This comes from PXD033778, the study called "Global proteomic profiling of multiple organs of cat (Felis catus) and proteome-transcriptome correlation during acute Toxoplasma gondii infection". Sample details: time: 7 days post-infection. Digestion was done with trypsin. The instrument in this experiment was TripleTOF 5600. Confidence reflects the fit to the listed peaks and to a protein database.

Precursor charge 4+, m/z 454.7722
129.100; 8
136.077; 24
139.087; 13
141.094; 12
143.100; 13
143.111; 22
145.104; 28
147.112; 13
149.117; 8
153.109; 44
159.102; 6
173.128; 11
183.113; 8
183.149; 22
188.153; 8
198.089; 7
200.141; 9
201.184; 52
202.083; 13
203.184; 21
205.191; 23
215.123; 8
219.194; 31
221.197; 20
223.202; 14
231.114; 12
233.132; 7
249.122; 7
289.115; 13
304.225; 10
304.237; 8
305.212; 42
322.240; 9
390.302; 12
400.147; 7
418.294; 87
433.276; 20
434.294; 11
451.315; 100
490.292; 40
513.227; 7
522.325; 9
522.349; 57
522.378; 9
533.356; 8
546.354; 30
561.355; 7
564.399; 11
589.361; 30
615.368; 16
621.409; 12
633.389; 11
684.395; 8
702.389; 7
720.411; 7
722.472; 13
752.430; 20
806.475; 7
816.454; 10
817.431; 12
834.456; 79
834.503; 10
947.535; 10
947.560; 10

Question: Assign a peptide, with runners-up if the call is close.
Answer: {"[iTRAQ8plex]-LQSSNIFTVAK[iTRAQ8plex]": "confident, 99%"}

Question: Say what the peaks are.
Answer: int SSN (289.115), tag ion (305.212), a1 (390.302), b1 (418.294), y1-17 (434.294), y1 (451.315), y2 (522.349), b2 (546.354), b3-18 (615.368), y3 (621.409), b3 (633.389), b4 (720.411), y4 (722.472), b5-18 (816.454), b5-17 (817.431), b5 (834.456), b6 (947.535)

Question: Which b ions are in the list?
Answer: b1, b2, b3, b4, b5 and b6.

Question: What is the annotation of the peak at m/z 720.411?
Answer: The peak at m/z 720.411 belongs to b4, i.e. the first 4 residues (LQSS), charge 1+.

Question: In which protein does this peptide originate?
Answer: AP complex subunit beta (AP1B1, A0ABI7ZF95), residues 877 to 887.

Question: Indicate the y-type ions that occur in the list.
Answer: y1, y2, y3 and y4.